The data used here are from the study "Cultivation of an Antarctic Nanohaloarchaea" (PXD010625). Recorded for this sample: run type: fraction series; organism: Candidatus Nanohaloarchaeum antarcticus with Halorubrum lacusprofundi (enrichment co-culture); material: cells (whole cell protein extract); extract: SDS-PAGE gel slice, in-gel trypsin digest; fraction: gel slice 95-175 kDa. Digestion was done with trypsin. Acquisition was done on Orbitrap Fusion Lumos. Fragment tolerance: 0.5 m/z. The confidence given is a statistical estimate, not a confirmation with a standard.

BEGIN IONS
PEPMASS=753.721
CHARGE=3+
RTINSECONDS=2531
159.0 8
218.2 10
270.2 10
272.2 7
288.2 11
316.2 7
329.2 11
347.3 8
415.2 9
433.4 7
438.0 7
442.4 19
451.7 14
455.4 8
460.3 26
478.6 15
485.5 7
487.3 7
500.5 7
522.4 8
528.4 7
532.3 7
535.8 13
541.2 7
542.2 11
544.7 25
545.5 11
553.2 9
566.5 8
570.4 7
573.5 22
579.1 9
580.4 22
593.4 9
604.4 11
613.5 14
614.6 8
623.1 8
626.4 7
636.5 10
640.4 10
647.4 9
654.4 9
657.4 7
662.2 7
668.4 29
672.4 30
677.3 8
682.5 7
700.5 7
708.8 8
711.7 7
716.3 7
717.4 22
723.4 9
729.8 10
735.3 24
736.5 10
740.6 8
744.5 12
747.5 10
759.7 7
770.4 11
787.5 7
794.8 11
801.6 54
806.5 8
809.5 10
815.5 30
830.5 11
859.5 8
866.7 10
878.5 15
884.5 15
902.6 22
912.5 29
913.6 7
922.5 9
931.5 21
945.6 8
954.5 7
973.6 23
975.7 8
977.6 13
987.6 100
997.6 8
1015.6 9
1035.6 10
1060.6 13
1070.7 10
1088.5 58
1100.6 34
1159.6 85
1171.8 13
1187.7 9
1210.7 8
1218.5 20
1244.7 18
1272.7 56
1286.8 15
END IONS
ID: DGRLPEFSADAIE(+57.02)EVILEAK
Estimated confidence: fairly confident
Also possible: none found
Calculated mass: 2258.1430 Da | Bond coverage: 15 of 19 | Stretches of unproven order: D1-R3, L4-P5, A19-K20
Peak labels:
987.6	y8
1159.6	b11
1088.5	b10
1272.7	b12
801.6	y7
1100.6	y9
672.4	y6
815.5	b7
668.4	b6
460.3	y4
544.7	b10 2+
973.6	b9
580.4	b11 2+
902.6	b8
573.5	y5
442.4	b4 or y4-H2O
1286.8	y11
884.5	b8-H2O
1171.8	y10
535.8	b10-H2O 2+
794.8	b14 2+
329.2	b3
270.2	b5 2+
729.8	b13 2+
218.2	y2
640.4	a6
522.4	b5-NH3
347.3	y3